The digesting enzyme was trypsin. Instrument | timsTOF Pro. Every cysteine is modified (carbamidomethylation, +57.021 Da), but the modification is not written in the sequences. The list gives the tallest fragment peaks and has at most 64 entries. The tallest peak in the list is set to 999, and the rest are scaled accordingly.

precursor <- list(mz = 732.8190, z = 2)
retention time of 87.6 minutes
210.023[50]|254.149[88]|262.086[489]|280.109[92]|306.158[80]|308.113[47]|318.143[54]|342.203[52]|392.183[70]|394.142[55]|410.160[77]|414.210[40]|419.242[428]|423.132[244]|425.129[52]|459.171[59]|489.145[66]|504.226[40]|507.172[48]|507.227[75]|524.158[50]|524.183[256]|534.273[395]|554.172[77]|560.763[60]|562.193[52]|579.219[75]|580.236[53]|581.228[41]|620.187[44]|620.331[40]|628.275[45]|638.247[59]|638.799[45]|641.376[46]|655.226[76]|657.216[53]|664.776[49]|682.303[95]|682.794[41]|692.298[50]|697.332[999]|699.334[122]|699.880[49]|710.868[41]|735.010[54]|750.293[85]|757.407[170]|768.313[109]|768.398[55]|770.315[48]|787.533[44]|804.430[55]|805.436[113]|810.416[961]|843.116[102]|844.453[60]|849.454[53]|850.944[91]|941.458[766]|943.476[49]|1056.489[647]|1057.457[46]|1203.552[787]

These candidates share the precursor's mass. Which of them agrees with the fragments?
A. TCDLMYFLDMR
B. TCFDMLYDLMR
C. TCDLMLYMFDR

Final answer: B, TCFDMLYDLMR. A count of matched b and y ions gives 5 for A, 13 for B and 3 for C.

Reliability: firm
Assignments: b2 (262.086), y2 (306.158), internal LYD (392.183), internal FDM (394.142), y3 (419.242), internal CFD (423.132), internal FDML (507.227), b4 (524.183), y4 (534.273), internal CFDM (554.172), b5 (655.226), y10^2 (682.303), y5 (697.332), b6-H2O (750.293), b6 (768.313), y6 (810.416), y7 (941.458), y8 (1056.489), y9 (1203.552)